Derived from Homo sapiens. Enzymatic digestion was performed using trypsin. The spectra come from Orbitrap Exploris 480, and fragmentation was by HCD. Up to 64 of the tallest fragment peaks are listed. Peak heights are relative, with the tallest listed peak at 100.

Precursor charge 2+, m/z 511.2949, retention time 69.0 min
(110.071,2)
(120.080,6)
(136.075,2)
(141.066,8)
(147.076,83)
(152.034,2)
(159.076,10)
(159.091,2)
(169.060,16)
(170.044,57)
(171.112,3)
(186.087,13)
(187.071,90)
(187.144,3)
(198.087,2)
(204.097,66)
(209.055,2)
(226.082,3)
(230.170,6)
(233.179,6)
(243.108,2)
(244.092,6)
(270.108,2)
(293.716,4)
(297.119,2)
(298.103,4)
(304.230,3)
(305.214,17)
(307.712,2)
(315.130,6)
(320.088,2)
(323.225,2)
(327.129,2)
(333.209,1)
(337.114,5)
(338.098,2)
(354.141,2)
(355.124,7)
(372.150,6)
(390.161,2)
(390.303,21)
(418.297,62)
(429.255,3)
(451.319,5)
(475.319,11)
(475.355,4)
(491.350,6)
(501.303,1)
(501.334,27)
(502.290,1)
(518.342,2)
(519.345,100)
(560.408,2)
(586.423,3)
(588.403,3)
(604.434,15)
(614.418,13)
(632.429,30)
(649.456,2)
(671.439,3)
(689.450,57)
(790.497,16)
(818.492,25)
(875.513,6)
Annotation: y1 147.076; internal-IG 171.112; y2-H2O 186.087; y2-NH3 187.071; y2 204.097; internal-GEG-H2O 226.082; internal-GEG 244.092; intact tag 305.214; y3-H2O 315.130; y4-H2O 372.150; y4 390.161; a1 390.303; b1 418.297; a2 491.350; b2-H2O 501.334; prec-H2O^2 502.290; b2 519.345; a3 604.434; b3-H2O 614.418; b3 632.429; b4-H2O 671.439; b4 689.450; a5 790.497; b5 818.492; b6 875.513
Peptide candidates: {"(+304.21)-LTIGEGQ": "secure, 98%"}
Mods: a TMTpro tag on the N-terminus | Molecular formula: C38[13C]7H77N9[15N]2O15 | Calculated mass: 1020.5776 Da | Mass error: -2.3 ppm | Matched intensity: 77% | Protein's organism: Homo sapiens | Residues the ladder does not order: none